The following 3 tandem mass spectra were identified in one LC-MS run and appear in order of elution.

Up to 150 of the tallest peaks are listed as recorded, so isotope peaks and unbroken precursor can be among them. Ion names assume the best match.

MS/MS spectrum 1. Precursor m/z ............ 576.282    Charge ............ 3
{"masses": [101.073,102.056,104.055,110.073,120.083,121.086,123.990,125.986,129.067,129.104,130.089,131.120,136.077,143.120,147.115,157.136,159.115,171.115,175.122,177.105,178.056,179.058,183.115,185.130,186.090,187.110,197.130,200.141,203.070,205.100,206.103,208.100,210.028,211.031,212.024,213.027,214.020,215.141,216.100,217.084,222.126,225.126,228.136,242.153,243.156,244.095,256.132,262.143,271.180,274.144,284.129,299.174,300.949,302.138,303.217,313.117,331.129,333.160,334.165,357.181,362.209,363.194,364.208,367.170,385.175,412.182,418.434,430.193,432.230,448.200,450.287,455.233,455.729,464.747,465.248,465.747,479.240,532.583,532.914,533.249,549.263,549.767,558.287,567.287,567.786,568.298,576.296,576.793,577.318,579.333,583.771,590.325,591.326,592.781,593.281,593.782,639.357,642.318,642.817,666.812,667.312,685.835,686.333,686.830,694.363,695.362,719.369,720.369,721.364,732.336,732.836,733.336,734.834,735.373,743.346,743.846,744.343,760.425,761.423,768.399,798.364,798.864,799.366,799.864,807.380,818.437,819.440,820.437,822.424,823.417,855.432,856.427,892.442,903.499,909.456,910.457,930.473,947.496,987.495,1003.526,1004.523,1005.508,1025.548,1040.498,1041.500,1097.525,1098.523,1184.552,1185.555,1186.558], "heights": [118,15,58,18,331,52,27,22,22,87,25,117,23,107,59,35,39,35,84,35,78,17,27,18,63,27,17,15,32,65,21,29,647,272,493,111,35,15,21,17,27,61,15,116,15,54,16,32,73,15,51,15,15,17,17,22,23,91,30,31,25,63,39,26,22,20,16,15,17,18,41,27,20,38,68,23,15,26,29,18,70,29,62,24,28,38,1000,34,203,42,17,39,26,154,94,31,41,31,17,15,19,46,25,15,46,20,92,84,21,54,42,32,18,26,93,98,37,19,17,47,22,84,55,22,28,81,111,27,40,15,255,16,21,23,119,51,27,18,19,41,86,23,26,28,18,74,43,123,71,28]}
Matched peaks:
175.122	y1 +R
303.217	y2 +K
450.287	y3 +F
579.333	y4 +E
694.363	y5 +D
822.424	y6 +Q
909.456	y7 +S
455.233	y7^2+
1040.498	y8 +M
1097.525	y9 +G
549.263	y9^2+
1184.552	y10 +S
592.781	y10^2+
642.318	y11^2+ +V
685.835	y12^2+ +S
743.346	y13^2+ +D
807.380	y14^2+ +Q
242.153	b2 +IQ
357.181	b3 +D
583.771	y10-H2O^2+
734.834	y13-NH3^2+
798.364	y14-H2O^2+
798.864	y14-NH3^2+
225.126	b2-NH3
256.132	int. SVS-H2O
274.144	int. SVS
284.129	int. DSV-H2O
302.138	int. DSV
313.117	int. QDS-H2O
331.129	int. QDS
101.073	Imm-Q
102.056	Imm-E
104.055	Imm-M
120.083	Imm-F
121.086	Imm-F isotope
243.156	b2 isotope
549.767	y9^2+ isotope
593.281	y10^2+ isotope
593.782	y10^2+ 2nd isotope
642.817	y11^2+ isotope
686.333	y12^2+ isotope
686.830	y12^2+ 2nd isotope
695.362	y5 isotope
743.846	y13^2+ isotope
744.343	y13^2+ 2nd isotope
799.366	y14-NH3^2+ isotope
799.864	y14-NH3^2+ 2nd isotope
910.457	y7 isotope
1041.500	y8 isotope
1098.523	y9 isotope
1185.555	y10 isotope
1186.558	y10 2nd isotope
Hits:
* IQDSVSGMSQDEFKR, 0.99
Theoretical neutral mass: 1725.7992 Da
Intensity explained: 31%
Neutral mass: 1725.824 Da
Probably mixed in: FGQVENITDK [z=2] - y1 147.115, b2 205.100, y2 262.143, b3 333.160, y3 363.194, b4 432.230, y5 590.325, y6 719.369, y7 818.437, y9 1003.526

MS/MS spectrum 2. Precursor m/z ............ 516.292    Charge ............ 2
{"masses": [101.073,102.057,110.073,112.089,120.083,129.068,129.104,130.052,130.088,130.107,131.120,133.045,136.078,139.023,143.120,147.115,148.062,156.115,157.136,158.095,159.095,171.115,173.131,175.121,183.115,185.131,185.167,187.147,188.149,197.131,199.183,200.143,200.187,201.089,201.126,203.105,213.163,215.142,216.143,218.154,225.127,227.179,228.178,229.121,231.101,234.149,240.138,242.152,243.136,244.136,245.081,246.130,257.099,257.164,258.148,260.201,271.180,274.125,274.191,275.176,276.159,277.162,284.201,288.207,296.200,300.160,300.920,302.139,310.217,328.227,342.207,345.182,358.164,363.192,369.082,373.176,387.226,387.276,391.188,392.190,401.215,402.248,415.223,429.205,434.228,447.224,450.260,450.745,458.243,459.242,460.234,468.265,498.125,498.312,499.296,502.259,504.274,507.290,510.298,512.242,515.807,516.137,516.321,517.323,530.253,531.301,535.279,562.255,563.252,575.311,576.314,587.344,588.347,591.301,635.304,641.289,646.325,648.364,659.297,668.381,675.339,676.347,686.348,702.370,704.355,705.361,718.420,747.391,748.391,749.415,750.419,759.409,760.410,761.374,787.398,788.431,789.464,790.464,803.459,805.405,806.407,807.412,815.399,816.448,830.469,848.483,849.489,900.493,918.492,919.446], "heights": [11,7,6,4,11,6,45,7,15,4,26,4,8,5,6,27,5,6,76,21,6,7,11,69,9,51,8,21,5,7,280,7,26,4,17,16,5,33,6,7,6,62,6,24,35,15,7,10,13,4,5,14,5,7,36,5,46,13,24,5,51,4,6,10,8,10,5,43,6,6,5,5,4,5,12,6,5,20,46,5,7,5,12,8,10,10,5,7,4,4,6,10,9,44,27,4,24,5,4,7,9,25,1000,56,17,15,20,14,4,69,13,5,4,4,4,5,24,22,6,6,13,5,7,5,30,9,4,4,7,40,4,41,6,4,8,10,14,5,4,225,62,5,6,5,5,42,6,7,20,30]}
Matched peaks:
147.115	y1 +K
276.159	y2 +E
391.188	y3 +D
504.274	y4 +L
575.311	y5 +A
704.355	y6 +E
805.405	y7 +T
918.492	y8 +I
227.179	b2 +LI
328.227	b3 +T
129.104	y1-H2O
130.088	y1-NH3
258.148	y2-H2O
373.176	y3-H2O
686.348	y6-H2O
787.398	y7-H2O
450.745	y8-H2O^2+
310.217	b3-H2O
510.298	b5-H2O
199.183	a2
507.290	precursor-H2O^2+
187.147	int. IT-CO
197.131	int. IT-H2O
201.089	int. EA
201.126	int. LD-CO
203.105	int. TE-CO
215.142	int. IT
229.121	int. LD
231.101	int. TE
245.081	int. DE
300.160	int. ALD
302.139	int. TEA
358.164	int. LDE
415.223	int. ITEA
429.205	int. EALD
102.057	Imm-E
130.107	y1-H2O isotope
188.149	int. IT-CO isotope
200.187	a2 isotope
216.143	int. IT isotope
277.162	y2 isotope
392.190	y3 isotope
576.314	y5 isotope
705.361	y6 isotope
806.407	y7 isotope
807.412	y7 2nd isotope
Hits:
* LITEALDEK, 0.99
Theoretical neutral mass: 1030.5546 Da
Intensity explained: 37%
Neutral mass: 1030.569 Da
Probably mixed in: AIVTLTAESK [z=2] - b2 185.131, y2 234.149, b3 284.201, y3 363.192, y4 434.228, y5 535.279, y6 648.364, y7 749.415, y8 848.483

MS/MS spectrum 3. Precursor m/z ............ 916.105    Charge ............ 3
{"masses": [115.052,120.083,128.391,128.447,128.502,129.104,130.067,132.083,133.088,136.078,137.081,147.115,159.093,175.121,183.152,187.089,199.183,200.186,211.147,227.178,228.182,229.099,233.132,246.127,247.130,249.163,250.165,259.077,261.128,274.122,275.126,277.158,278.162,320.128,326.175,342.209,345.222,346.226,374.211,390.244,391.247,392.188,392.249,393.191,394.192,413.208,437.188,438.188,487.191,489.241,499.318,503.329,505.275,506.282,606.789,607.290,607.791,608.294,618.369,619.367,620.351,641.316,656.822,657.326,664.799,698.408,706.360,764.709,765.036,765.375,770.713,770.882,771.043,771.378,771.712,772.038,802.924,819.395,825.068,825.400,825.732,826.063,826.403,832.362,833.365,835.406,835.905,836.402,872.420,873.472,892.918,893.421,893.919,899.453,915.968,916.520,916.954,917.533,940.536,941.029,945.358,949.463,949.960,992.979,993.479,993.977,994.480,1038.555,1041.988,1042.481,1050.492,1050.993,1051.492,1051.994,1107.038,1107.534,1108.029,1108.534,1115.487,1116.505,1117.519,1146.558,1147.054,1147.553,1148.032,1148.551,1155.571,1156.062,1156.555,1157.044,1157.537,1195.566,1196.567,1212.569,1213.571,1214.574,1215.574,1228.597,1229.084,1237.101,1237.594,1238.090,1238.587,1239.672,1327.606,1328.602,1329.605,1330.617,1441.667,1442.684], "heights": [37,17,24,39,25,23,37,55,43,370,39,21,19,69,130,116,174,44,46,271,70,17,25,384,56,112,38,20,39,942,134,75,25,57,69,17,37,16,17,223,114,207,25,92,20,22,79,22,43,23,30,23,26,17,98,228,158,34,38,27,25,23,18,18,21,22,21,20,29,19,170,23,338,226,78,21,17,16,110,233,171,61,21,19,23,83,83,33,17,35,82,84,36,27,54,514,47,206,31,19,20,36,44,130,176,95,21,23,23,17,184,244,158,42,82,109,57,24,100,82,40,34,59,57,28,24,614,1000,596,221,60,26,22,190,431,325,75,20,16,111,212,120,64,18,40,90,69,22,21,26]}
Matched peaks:
175.121	y1 +R
499.318	y4 +APR
656.822	y11^2+
706.360	y12^2+ +V
770.882	y13^2+ +E
835.406	y14^2+ +E
892.918	y15^2+ +D
949.463	y16^2+ +I
992.979	y17^2+ +S
1050.492	y18^2+ +D
1107.038	y19^2+ +I
1155.571	y20^2+ +P
770.713	y20^3+
1237.101	y21^2+ +Y
825.068	y21^3+
274.122	b2 +SW
437.188	b3 +Y
1041.988	y18-NH3^2+
1146.558	y20-H2O^2+
1147.054	y20-NH3^2+
1115.487	b19-H2O^2+
246.127	a2
326.175	int. PID
374.211	int. YPI
413.208	int. PIDS
489.241	int. YPID
136.078	Imm-Y
159.093	Imm-W
137.081	Imm-Y isotope
247.130	a2 isotope
275.126	b2 isotope
438.188	b3 isotope
657.326	y11^2+ isotope
771.043	y20^3+ isotope
771.378	y20^3+ 2nd isotope
771.712	y20^3+ 3rd isotope
825.400	y21^3+ isotope
825.732	y21^3+ 2nd isotope
826.063	y21^3+ 3rd isotope
835.905	y14^2+ isotope
836.402	y14^2+ 2nd isotope
893.421	y15^2+ isotope
893.919	y15^2+ 2nd isotope
949.960	y16^2+ isotope
993.479	y17^2+ isotope
993.977	y17^2+ 2nd isotope
994.480	y17^2+ 3rd isotope
1042.481	y18-NH3^2+ isotope
1050.993	y18^2+ isotope
1051.492	y18^2+ 2nd isotope
1051.994	y18^2+ 3rd isotope
1107.534	y19^2+ isotope
1108.029	y19^2+ 2nd isotope
1108.534	y19^2+ 3rd isotope
1147.553	y20-NH3^2+ isotope
1237.594	y21^2+ isotope
1238.090	y21^2+ 2nd isotope
1238.587	y21^2+ 3rd isotope
Hits:
* SWYPIDSIDEEVTHSTEEEAPRR, 0.99
Theoretical neutral mass: 2745.2518 Da
Intensity explained: 47%
Neutral mass: 2745.293 Da

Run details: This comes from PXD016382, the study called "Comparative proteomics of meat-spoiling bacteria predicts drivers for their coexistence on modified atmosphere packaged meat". Sample details: material: bacterial cells; medium: meat simulation medium; time: exponential growth phase. Digestion was done with trypsin. Peptides were fragmented with HCD and the spectra were recorded on Q Exactive HF-X.